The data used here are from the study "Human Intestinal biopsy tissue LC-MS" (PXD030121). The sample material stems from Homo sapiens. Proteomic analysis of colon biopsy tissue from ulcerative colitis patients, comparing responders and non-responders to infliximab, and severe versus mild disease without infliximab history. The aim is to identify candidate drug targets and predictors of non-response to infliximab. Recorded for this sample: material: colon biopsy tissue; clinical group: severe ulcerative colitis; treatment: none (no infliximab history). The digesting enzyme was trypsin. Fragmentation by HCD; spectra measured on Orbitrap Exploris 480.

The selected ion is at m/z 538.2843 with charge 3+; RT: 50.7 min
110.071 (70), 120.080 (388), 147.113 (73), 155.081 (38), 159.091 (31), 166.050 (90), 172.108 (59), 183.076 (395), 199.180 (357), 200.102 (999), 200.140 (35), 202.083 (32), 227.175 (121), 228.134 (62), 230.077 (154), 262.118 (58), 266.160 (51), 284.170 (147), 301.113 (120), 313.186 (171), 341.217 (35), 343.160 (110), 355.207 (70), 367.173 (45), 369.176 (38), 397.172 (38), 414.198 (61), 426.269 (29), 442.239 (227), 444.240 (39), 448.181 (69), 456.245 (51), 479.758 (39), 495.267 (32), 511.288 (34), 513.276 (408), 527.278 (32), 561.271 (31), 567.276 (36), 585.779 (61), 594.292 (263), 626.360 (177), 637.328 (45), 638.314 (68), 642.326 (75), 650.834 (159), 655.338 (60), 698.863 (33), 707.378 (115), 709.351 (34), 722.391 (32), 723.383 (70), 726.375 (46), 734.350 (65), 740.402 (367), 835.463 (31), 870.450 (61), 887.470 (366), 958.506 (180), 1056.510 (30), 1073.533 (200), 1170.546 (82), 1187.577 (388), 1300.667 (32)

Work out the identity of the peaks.
200.102 -> b2; 513.276 -> y5; 183.076 -> b2-NH3; 1187.577 -> y11; 120.080 -> immonium F; 740.402 -> y7; 887.470 -> y8; 199.180 -> int. II-CO; 594.292 -> y11 2+; 442.239 -> y4; 1073.533 -> y10; 958.506 -> y9; 626.360 -> y6; 313.186 -> b3; 650.834 -> y12 2+; 230.077 -> int. ND; 284.170 -> y2; 227.175 -> int. II; 301.113 -> int. NDA; 707.378 -> y13 2+; 343.160 -> int. IND; 1170.546 -> y11-NH3; 642.326 -> y12-NH3 2+; 147.113 -> y1; 110.071 -> immonium H; 355.207 -> y3; 448.181 -> int. NDAF; 638.314 -> b6-NH3; 228.134 -> int. IN; 414.198 -> int. INDA; 585.779 -> y11-NH3 2+; 870.450 -> y8-NH3; 655.338 -> b6; 172.108 -> a2; 262.118 -> int. FN; 456.245 -> int. IIND; 266.160 -> y2-H2O; 726.375 -> b7; 637.328 -> b6-H2O; 367.173 -> int. ASAH; 479.758 -> y9 2+; 444.240 -> y8 2+; 200.140 -> int. IN-CO; 341.217 -> int. IIN; 709.351 -> b7-NH3; 698.863 -> y13-NH3 2+; 495.267 -> y5-H2O; 202.083 -> int. ND-CO; 722.391 -> y7-H2O; 1300.667 -> y12; 1056.510 -> y10-NH3; 426.269 -> b4

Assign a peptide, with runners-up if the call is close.
1. AQIINDAFNLASAHK (secure, 99%)

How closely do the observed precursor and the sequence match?
A theoretical m/z of 538.2862 puts the error at -3.6 ppm.

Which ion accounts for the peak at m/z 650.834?
mz=650.834; ion=y12 2+; description=the last 12 residues (INDAFNLASAHK), charge 2+

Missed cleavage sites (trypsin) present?
There are none.

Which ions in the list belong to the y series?
y1, y2, y3, y4, y5, y6, y7, y8, y9, y10, y11, y12 and y13.